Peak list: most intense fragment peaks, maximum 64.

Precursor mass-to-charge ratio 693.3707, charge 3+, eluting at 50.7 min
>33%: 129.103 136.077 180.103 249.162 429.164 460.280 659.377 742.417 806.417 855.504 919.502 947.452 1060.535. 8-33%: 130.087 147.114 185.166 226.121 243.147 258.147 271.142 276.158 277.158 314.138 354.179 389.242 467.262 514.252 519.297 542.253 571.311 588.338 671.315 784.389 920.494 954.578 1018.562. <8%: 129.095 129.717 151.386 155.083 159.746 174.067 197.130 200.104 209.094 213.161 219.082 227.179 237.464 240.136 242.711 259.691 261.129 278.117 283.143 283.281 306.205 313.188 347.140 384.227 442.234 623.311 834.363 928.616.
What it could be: {"IYNKPTDDIVLM[Oxidation]AQALEK": "very high"}
Modifications: oxidation on M12; Chemical formula: C92H152N22O30S; Precursor error: +6.6 ppm; Measured neutral mass: 2077.090 Da; Order taken from the database: I1-Y2, N3-K4, P5-D8
Peak labels:
129.103  y1-18
130.087  y1-17
136.077  immonium Y
147.114  y1
185.166  internal IV-28
200.104  internal AQ
213.161  internal IV
219.082  internal M[Oxidation]A
243.147  internal NK
249.162  a2
258.147  y2-18
261.129  internal LM[Oxidation]
271.142  internal AQA
276.158  y2
277.158  b2
278.117  internal YN
313.188  internal QAL
314.138  internal PTD
347.140  internal M[Oxidation]AQ
384.227  internal AQAL
389.242  y3
429.164  internal PTDD
442.234  internal KPTD
460.280  y4
519.297  b4
542.253  internal PTDDI
571.311  y5-17
588.338  y5
659.377  y6
742.417  y7-64
806.417  y7
855.504  y8-64
919.502  y8
947.452  b8
1018.562  y9
1060.535  b9

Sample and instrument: Species of origin: Homo sapiens. The data were collected using HCD fragmentation.